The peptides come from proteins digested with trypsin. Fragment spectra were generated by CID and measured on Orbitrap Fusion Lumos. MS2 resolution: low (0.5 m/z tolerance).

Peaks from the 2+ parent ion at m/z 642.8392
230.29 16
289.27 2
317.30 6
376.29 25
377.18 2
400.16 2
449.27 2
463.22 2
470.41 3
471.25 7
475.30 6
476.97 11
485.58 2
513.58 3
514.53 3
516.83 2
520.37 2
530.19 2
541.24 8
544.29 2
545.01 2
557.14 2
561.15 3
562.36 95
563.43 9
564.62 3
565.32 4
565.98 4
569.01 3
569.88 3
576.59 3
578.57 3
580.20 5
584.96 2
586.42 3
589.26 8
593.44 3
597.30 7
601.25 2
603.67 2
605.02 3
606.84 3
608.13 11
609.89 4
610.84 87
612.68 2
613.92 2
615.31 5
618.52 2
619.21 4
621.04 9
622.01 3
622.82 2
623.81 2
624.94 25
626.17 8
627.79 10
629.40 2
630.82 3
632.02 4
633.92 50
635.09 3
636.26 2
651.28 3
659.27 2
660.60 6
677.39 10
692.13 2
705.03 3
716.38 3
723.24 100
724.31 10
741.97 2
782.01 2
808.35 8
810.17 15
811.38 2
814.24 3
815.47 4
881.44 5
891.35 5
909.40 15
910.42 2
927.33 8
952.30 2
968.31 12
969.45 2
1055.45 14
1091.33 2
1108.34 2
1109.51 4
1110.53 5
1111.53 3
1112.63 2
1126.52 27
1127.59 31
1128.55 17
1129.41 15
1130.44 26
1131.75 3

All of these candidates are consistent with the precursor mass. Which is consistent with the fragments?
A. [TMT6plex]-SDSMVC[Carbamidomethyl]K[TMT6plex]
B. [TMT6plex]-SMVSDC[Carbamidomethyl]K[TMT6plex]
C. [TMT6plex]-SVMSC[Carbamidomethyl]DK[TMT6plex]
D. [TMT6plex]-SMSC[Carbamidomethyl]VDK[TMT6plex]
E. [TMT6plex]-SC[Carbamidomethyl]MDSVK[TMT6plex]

E: [TMT6plex]-SC[Carbamidomethyl]MDSVK[TMT6plex].

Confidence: very strong, 99%
Ion assignments:
- b4, 723.24
- y3, 562.36
- parent-H2O^2, 633.92
- y1, 376.29
- b5, 810.17
- b6, 909.40
- y6, 968.31
- b2, 476.97
- b3, 608.13
- y4, 677.39
- b4 13C, 724.31
- y3 13C, 563.43
- y5, 808.35
- y2, 475.30
- b1, 317.30
- a3, 580.20
- b6-H2O, 891.35
- b6 13C, 910.42
- y6 13C, 969.45
- y3-H2O, 544.29
- y1 13C, 377.18